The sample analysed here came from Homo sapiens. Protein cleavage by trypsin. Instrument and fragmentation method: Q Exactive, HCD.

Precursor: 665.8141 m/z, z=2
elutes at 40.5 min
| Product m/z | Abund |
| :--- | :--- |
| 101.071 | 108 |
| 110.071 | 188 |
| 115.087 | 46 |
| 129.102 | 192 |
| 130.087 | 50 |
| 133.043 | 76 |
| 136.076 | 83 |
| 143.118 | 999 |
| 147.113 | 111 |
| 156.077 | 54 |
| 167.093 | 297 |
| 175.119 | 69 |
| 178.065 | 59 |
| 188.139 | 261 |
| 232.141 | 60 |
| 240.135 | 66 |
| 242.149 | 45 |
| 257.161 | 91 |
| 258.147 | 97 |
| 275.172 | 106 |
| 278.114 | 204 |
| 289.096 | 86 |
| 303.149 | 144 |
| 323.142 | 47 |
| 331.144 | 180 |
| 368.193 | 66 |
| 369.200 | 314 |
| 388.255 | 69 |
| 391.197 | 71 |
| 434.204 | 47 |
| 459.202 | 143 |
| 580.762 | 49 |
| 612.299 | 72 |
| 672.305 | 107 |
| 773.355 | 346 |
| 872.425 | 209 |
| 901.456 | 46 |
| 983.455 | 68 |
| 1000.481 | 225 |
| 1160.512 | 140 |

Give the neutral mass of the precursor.
Evaluating 2 × (m/z − 1.00728) gives 1329.614 Da.

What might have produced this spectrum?
(+57.02)-LC(+57.02)QVTSTDHGR
Est. probability: 0.85
Not ruled out: nothing close

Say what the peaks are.
101.071 → immonium Q
110.071 → immonium H
133.043 → immonium C(cam)
143.118 → a1
175.119 → y1
232.141 → y2
289.096 → internal C(+57.02)Q
303.149 → a2
331.144 → b2
369.200 → y3
459.202 → b3
580.762 → y10 2+
672.305 → y6
773.355 → y7
872.425 → y8
983.455 → y9-NH3
1000.481 → y9
1160.512 → y10